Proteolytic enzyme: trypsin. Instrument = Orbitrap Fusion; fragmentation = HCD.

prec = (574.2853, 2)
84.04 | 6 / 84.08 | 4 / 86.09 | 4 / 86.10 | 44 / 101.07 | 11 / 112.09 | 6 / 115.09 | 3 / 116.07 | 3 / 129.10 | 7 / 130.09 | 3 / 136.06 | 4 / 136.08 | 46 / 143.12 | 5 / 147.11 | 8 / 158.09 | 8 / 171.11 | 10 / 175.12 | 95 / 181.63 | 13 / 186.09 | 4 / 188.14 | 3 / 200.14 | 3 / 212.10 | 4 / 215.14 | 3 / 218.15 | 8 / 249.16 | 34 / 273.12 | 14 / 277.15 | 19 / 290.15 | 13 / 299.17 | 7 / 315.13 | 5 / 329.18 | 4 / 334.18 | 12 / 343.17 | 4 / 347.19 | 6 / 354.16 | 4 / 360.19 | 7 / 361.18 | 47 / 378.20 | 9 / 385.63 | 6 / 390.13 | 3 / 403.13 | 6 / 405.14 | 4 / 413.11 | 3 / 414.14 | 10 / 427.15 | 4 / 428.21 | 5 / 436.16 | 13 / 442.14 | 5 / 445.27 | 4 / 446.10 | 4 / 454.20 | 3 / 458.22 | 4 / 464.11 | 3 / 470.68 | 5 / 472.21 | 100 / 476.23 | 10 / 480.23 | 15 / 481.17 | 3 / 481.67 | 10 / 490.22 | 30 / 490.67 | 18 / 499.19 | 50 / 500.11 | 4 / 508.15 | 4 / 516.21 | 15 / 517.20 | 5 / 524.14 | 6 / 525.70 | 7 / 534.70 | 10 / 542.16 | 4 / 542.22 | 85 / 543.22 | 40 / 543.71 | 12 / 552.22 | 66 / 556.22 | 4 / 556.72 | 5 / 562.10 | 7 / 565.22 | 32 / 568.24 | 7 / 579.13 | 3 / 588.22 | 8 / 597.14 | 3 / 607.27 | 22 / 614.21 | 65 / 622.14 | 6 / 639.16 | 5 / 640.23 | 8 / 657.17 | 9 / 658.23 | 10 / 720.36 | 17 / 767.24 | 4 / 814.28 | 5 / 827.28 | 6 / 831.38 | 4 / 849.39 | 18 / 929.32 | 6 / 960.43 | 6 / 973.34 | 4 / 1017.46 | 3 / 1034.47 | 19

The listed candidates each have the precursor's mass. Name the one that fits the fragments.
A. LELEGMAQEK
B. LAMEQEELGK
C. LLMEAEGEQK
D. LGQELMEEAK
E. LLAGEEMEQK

Choose D, LGQELMEEAK.

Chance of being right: 0.99
Fragment assignments:
147.11,y1 +K
218.15,y2 +A
347.19,y3 +E
476.23,y4 +E
607.27,y5 +M
720.36,y6 +L
849.39,y7 +E
1034.47,y9 +GQ
171.11,b2 +LG
299.17,b3 +Q
428.21,b4 +E
129.10,y1-H2O
130.09,y1-NH3
200.14,y2-H2O
329.18,y3-H2O
458.22,y4-H2O
831.38,y7-H2O
960.43,y8-NH3
480.23,y8-H2O²⁺
1017.46,y9-NH3
143.12,a2
84.04,Imm-E-H2O
84.08,Imm-K-NH3
86.10,Imm-L/I
101.07,Imm-Q